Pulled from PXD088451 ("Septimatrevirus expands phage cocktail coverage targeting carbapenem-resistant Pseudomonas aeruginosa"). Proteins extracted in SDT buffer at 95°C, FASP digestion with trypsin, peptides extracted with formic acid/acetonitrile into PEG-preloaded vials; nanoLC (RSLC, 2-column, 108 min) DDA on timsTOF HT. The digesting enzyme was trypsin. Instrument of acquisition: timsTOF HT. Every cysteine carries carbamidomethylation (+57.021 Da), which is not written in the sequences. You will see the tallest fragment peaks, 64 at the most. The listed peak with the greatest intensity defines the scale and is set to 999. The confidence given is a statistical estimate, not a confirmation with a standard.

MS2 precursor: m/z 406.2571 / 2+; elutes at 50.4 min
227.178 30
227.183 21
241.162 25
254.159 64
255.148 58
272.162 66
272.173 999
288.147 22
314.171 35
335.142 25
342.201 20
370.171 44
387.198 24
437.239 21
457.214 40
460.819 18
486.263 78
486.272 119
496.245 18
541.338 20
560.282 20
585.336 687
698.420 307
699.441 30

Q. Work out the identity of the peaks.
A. {"y2": 272.173, "y3": 387.198, "y4": 486.263, "y5": 585.336, "y6": 698.420, "b2": 227.178, "y2-H2O": 254.159, "y2-NH3": 255.148, "y3-NH3": 370.171, "int(VVD)": 314.171}

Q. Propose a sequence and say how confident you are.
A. LLVVDPR
Probability: 99%

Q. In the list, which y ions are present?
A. y2, y3, y4, y5 and y6.

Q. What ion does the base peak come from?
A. m/z: 272.173 | Ion: y2 | Description: the last 2 residues (PR), charge 1+

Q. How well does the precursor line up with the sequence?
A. The computed m/z is 406.2554; the error is therefore +4.1 ppm.